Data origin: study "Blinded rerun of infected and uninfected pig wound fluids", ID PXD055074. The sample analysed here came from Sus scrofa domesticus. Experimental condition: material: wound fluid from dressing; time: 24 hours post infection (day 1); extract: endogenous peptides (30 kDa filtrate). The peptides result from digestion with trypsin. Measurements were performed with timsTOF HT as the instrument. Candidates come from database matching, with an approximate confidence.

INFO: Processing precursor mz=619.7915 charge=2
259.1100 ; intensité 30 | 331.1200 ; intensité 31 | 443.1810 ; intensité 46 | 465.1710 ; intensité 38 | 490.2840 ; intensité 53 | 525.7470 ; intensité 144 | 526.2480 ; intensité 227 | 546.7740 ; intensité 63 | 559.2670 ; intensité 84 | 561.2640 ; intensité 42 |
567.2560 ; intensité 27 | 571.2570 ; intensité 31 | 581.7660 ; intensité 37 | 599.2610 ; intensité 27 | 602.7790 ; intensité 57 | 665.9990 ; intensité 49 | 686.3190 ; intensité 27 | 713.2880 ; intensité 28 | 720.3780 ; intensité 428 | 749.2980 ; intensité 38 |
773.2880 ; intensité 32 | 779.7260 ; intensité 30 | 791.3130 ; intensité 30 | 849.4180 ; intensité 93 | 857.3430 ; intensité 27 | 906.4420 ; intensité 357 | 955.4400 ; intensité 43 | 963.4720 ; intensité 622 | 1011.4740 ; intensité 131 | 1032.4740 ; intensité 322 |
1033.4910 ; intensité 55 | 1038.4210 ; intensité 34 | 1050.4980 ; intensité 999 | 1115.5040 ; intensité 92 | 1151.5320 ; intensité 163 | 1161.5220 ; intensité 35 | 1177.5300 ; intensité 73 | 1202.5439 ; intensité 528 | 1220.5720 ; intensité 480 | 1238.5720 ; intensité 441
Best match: STSGGETEETLK - very high
Modified residues: none
Formula: C49H83N13O24
Calculated mass: 1237.5674 Da
Cleavages seen: 7 of 11
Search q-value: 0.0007
Precursor neutral mass: 1237.568 Da
Peptide ends: one end was not made by the enzyme
Annotation: 490.2840 y(4) | 720.3780 y(6) +TE | 849.4180 y(7) +E | 906.4420 y(8) +G | 963.4720 y(9) +G | 1050.4980 y(10) +S | 525.7470 y(10)++ | 1151.5320 y(11) +T | 749.2980 b(8) | 1032.4740 y(10)-H2O | 1238.5720 precursor